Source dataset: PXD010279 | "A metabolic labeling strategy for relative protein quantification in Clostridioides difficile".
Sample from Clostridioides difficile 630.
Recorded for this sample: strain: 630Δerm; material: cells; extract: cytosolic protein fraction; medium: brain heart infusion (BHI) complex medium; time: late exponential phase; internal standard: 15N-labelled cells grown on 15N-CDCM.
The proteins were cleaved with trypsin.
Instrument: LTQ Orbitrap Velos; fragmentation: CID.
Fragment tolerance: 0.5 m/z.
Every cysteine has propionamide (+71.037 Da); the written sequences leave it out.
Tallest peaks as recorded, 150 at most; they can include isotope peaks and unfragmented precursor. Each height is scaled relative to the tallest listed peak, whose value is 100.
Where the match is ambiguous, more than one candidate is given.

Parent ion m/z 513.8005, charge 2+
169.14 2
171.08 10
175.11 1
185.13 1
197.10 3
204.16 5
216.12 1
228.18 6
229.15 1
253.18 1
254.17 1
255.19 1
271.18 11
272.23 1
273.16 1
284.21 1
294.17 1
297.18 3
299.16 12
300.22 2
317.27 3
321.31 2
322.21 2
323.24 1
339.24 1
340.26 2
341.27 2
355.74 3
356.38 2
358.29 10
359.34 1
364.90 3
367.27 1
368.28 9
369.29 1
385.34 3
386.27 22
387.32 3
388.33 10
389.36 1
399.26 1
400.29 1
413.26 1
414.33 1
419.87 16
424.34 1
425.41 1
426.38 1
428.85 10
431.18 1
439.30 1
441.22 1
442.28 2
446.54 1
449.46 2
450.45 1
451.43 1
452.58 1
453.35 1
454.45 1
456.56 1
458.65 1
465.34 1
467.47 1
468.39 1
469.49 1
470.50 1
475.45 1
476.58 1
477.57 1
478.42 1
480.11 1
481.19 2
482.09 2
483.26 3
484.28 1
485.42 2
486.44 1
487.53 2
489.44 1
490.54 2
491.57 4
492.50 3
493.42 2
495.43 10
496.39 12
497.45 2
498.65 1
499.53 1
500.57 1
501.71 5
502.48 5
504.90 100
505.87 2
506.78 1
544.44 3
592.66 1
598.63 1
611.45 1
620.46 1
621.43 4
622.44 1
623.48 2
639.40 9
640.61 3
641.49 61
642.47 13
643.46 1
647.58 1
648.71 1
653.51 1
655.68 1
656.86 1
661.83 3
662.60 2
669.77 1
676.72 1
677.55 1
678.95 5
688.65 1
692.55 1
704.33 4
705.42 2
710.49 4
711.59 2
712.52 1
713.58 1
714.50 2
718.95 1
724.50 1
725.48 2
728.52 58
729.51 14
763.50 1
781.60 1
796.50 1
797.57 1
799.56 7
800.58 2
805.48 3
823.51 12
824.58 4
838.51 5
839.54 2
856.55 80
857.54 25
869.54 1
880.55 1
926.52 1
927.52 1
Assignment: GIGASPGVALGK (99%)
Modified residues: none
Chemical formula: C45H79N13O14
Mass error: -0.5 ppm
Protein's organism: Clostridioides difficile
Residues whose order the peaks leave open: G1-I2, G7-V8, G11-K12
Peak identities: 204.16 is y2, 317.27 is y3, 388.33 is y4, 544.44 is y6, 641.49 is y7, 728.52 is y8, 364.90 is y8^2+, 799.56 is y9, 856.55 is y10, 428.85 is y10^2+, 171.08 is b2, 228.18 is b3, 299.16 is b4, 386.27 is b5, 483.26 is b6, 639.40 is b8, 823.51 is b10, 838.51 is y10-H2O, 419.87 is y10-H2O^2+, 368.28 is b5-H2O, 621.43 is b8-H2O, 805.48 is b10-H2O, 271.18 is a4, 358.29 is a5, 504.90 is parent-H2O^2+, 369.29 is b5-H2O iso1, 387.32 is b5 iso1, 389.36 is y4 iso1, 484.28 is b6 iso1, 622.44 is b8-H2O iso1, 642.47 is y7 iso1, 729.51 is y8 iso1, 800.58 is y9 iso1, 824.58 is b10 iso1, 857.54 is y10 iso1